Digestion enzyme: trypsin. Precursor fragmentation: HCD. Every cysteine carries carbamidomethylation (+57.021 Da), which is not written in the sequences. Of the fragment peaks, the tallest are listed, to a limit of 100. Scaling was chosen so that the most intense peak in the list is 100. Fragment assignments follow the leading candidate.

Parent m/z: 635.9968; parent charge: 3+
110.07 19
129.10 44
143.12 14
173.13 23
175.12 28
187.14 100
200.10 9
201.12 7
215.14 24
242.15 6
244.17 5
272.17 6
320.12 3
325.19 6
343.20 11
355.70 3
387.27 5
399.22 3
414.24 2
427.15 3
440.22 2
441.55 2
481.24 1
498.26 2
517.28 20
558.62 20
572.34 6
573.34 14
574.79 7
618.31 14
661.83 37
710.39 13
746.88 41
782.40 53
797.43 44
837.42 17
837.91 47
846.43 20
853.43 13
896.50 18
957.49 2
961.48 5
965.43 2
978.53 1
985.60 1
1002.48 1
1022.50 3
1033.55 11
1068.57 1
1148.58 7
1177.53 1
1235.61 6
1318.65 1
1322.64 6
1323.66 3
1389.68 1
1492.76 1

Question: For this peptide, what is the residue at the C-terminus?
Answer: Residue: arginine (R).

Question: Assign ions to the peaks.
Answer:
| m/z | ion |
|---|---|
| 175.12 | y1 +R |
| 387.27 | y3 +VL |
| 573.34 | y5 +GE |
| 710.39 | y6 +H |
| 355.70 | y6^2 |
| 797.43 | y7 +S |
| 399.22 | y7^2 |
| 896.50 | y8 +V |
| 1033.55 | y9 +H |
| 517.28 | y9^2 |
| 1148.58 | y10 +N[Deamidated] |
| 574.79 | y10^2 |
| 1235.61 | y11 +S |
| 618.31 | y11^2 |
| 1322.64 | y12 +S |
| 661.83 | y12^2 |
| 746.88 | y14^2 +GL |
| 782.40 | y15^2 +A |
| 846.43 | y16^2 +Q |
| 215.14 | b2 +TL |
| 343.20 | b3 +Q |
| 414.24 | b4 +A |
| 837.42 | y16-H2O^2 |
| 837.91 | y16-NH3^2 |
| 325.19 | b3-H2O |
| 187.14 | a2 |
| 173.13 | int LS-CO |
| 200.10 | int QA |
| 201.12 | int LS |
| 242.15 | int LQ |
| 427.15 | int SSN[Deamidated]H |
| 110.07 | imm(H) |

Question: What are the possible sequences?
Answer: TLQAGLSSN[Deamidated]HVSHGEVLR
Estimated confidence: firm

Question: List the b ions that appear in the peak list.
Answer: b2, b3 and b4.